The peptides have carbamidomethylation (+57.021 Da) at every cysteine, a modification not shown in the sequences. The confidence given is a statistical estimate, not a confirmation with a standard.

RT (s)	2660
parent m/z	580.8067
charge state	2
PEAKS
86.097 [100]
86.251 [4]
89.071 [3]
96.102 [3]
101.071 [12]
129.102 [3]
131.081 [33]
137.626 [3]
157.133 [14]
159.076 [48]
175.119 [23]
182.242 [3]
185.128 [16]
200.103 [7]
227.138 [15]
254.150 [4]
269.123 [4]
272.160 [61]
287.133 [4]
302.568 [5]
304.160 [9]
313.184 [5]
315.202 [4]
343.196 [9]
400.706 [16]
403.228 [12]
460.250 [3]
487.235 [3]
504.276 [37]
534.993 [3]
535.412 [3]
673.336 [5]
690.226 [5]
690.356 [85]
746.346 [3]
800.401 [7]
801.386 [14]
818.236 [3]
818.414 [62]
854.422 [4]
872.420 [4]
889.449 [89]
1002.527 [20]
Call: SALAQWTVER - very high, 99%
Elemental formula: C51H81N15O16
Theoretical neutral mass: 1159.5986 Da
Explained intensity: 90%
Bonds covered: 8 of 9
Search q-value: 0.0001
Species: Aspergillus brasiliensis
Precursor neutral mass: 1159.599 Da
Stretches of unproven order: S1-A2
Annotation:
86.097 → L/I immonium
101.071 → Q immonium
131.081 → a2
157.133 → internal AL-CO
159.076 → b2
175.119 → y1
185.128 → internal AL
200.103 → internal AQ
254.150 → b3-H2O
272.160 → b3
287.133 → y2-NH3
304.160 → y2
313.184 → internal LAQ
315.202 → a4
343.196 → b4
400.706 → y6-H2O++
403.228 → y3
504.276 → y4
690.356 → y5
800.401 → y6-H2O
801.386 → y6-NH3
818.414 → y6
872.420 → y7-NH3
889.449 → y7
1002.527 → y8

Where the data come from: Organism(s): Aspergillus brasiliensis CBS 101740. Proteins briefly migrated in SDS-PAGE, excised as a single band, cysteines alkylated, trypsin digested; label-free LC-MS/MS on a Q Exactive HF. Experimental condition: strain: CBS 101740; material: conidia; treatment: untreated control; dose: 0 J/cm2. Digestion was done with trypsin. MS/MS acquired on Q Exactive HF.